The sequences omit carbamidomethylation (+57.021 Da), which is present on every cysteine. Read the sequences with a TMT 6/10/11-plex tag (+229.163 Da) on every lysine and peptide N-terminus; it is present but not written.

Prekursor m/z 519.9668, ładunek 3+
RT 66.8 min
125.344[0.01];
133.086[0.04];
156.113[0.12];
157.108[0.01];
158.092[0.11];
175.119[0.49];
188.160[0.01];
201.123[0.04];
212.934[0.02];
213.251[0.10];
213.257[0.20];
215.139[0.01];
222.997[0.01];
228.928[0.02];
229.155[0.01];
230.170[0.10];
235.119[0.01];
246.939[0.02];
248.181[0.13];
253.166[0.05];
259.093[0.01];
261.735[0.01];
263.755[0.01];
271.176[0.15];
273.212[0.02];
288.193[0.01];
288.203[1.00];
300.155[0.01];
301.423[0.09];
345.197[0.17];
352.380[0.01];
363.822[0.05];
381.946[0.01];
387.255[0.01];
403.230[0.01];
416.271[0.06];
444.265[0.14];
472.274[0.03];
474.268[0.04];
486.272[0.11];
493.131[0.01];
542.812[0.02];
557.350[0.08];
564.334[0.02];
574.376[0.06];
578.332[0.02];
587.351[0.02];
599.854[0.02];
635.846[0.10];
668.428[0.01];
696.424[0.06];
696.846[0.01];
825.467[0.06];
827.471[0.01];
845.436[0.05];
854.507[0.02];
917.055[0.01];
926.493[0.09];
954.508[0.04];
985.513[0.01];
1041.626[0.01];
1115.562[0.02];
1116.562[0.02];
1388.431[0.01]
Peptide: DVLREELADLR (near certain, 99%)
Modified residues: only the fixed ones; Precursor mass error: +3.9 ppm; Cleavages seen: 9 of 10; Protein: Leucine-rich repeat flightless-interacting protein 2 (Lrrfip2, A0A668KLE1); Protein positions: 506-516; Taxon: Mus musculus; Precursor neutral mass: 1556.879 Da; Order not shown by the fragments: none
Peak annotations: 288.203 y2+, 175.119 y1+, 345.197 b1+, 271.176 y2-NH3+, 444.265 b2+, 158.092 y1-NH3+, 486.272 b6++, 635.846 b9++, 230.170 tag ion, 557.350 b3+, 825.467 b5-NH3+, 696.424 b4-NH3+, 416.271 a2+, 845.436 y7+, 954.508 b6-NH3+, 474.268 y4+, 578.332 b8++, 587.351 y5+, 542.812 b7++, 259.093 int(EE), 300.155 int(LAD), 403.230 y3+, 157.108 y1-H2O+

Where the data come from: Source organism: Mus musculus. Sample conditions: run type: fraction series; material: hippocampus; time: 12 months of age; extract: RIPA-insoluble fraction (8 M urea, 2% SDS); tmt mix: wild type and N40K transgenic; fraction: 30. Proteins were cut into peptides with trypsin. Acquisition details: instrument Q Exactive HF, fragmentation HCD.